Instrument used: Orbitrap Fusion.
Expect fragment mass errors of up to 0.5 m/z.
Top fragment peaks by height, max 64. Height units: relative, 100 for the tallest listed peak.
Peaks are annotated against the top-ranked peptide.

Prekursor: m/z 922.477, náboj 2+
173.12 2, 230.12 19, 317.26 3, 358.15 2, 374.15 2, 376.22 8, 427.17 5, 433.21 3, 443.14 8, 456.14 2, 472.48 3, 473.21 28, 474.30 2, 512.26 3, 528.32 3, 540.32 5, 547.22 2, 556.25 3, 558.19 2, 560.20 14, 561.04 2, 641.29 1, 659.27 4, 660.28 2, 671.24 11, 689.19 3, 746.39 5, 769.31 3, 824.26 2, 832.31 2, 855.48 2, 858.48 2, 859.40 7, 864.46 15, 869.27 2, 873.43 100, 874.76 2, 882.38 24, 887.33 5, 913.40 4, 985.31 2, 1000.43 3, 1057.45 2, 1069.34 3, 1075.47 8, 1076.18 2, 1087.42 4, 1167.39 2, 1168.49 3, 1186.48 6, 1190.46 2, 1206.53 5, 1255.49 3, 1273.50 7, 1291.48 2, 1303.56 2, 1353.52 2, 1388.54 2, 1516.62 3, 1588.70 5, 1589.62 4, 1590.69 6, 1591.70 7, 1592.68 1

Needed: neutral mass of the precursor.
(m/z − 1.00728) × 2 = 1842.939 Da.

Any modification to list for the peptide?
Yes. To report: a TMT 6/10/11-plex tag on the N-terminus, phosphorylation on S3 and a TMT 6/10/11-plex tag on K13.

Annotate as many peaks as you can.
mz,ion
358.15,y1-H2O
376.22,y1
443.14,b3-H3PO4
456.14,y2-NH3
473.21,y2
474.30,y2 13C
556.25,b4-H3PO4
560.20,y3
561.04,y3 13C
641.29,y4-H2O
659.27,y4
660.28,y4 13C
671.24,b5-H3PO4
746.39,y5
769.31,b5
859.40,y6
873.43,prec-H3PO4++
887.33,b7-H3PO4
913.40,prec-H2O++
985.31,b7
1000.43,b8-H3PO4
1057.45,y8-H2O
1075.47,y8
1087.42,b9-H3PO4
1167.39,b9-H2O
1186.48,b10-H3PO4
1273.50,b11-H3PO4
1353.52,b11-H2O

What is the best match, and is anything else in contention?
* (tmt)-SGS(ph)LDSELSVSPK(tmt) 99%

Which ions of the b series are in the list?
b5 and b7.

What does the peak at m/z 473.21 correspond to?
m/z 473.21: y2, the last 2 residues (PK), charge 1+.

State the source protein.
A-kinase anchor protein 13 (AKAP13, Q12802), residues 2718 to 2730.

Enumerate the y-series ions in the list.
y1, y2, y3, y4, y5, y6 and y8.